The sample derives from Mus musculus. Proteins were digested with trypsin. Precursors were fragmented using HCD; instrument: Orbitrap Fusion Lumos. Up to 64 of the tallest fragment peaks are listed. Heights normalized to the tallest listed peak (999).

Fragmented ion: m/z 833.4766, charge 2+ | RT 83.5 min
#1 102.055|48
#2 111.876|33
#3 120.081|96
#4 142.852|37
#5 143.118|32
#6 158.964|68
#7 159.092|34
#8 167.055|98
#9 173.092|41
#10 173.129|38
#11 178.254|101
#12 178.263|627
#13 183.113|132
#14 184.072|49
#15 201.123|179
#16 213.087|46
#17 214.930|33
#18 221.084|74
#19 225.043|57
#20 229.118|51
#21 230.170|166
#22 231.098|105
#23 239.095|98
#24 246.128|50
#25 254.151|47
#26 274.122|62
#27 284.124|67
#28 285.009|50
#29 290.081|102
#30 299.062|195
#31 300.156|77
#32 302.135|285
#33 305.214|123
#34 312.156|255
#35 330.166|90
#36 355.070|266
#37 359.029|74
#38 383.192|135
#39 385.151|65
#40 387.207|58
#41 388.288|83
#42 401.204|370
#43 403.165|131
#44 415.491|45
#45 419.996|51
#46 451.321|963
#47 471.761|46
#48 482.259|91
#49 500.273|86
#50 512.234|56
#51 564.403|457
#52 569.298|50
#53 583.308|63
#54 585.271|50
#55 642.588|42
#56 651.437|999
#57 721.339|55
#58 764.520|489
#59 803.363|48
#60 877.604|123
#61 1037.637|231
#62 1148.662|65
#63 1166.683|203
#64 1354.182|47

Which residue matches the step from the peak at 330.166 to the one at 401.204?
It works out to 71.038, which fits alanine (A) (residue mass 71.037).

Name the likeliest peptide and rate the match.
VTEAVEC(cam)LLSLK(tmtpro)
Est. probability: 99%
Other contenders: none

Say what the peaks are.
imm E: 102.055
a2: 173.129
b2-H2O: 183.113
b2: 201.123
internal TE-H2O: 213.087
internal VE: 229.118
internal TE: 231.098
internal C(cam)L-CO: 246.128
internal C(cam)L: 274.122
internal TEA-H2O: 284.124
internal EC(cam): 290.081
internal EAV: 300.156
internal TEA: 302.135
cleaved tag: 305.214
b3-H2O: 312.156
b3: 330.166
b4-H2O: 383.192
internal C(cam)LL: 387.207
b4: 401.204
internal EC(cam)L: 403.165
y1: 451.321
b5-H2O: 482.259
b5: 500.273
y2: 564.403
y3: 651.437
y4: 764.520
y5: 877.604
y6: 1037.637
y7-H2O: 1148.662
y7: 1166.683

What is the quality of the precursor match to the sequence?
The mass error is +2.6 ppm, as the calculated m/z is 833.4745.

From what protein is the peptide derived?
Bifunctional glutamate/proline--tRNA ligase (Eprs1, Q8CGC7), residues 850 to 861.

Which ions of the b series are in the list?
b2, b3, b4 and b5.